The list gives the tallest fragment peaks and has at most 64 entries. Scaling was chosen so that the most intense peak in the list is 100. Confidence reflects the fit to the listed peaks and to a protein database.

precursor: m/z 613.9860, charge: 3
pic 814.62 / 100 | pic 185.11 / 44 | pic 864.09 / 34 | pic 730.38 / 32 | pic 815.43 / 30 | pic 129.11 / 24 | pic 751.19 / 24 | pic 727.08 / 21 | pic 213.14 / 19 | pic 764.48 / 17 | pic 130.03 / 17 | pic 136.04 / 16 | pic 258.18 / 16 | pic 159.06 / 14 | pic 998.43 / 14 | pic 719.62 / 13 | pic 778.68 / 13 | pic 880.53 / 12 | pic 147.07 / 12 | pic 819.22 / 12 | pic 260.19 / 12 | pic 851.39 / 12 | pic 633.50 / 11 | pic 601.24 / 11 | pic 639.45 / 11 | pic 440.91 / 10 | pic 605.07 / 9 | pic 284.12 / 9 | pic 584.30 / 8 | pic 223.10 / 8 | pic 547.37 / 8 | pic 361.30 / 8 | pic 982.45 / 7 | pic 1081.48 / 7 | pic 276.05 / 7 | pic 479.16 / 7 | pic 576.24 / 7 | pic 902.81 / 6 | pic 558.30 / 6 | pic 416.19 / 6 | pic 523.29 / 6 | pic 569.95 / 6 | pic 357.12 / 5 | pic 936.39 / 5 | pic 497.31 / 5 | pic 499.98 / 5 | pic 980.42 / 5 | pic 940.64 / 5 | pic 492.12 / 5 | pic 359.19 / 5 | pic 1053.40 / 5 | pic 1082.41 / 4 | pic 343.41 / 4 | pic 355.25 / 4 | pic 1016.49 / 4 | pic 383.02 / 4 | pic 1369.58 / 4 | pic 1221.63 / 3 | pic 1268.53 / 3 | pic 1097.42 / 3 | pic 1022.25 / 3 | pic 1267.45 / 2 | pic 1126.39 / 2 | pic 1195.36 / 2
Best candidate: IVTCGTDRNAYVWTLK [firm]
Modified residues: none
Chemical formula: C82H130N22O24S
Cleavages seen: 8 of 15
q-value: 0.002
Protein: Actin-related protein 2/3 complex subunit 1B (Arpc1b, Q9WV32)
Position in protein: 67-82
Explained peaks: y1-H2O (129.11); immonium Y (136.04); y1 (147.07); immonium W (159.06); a2 (185.11); b2 (213.14); y2 (260.19); y3 (361.30); y7++ (440.91); y4 (547.37); y10++ (633.50); y14++ (814.62); y15++ (864.09); y7 (880.53)

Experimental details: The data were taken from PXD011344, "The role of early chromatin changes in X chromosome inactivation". Source organism: Mus musculus. The sample: strain: TX1072 female embryonic stem cell line or derived clone; material: embryonic stem cell nuclear extract; extract: anti-FLAG immunoprecipitation, on-bead digest. Cleavage enzyme: trypsin. The measurements used Orbitrap Fusion as the mass spectrometer and HCD for fragmentation. Expect fragment mass errors of up to 0.5 m/z.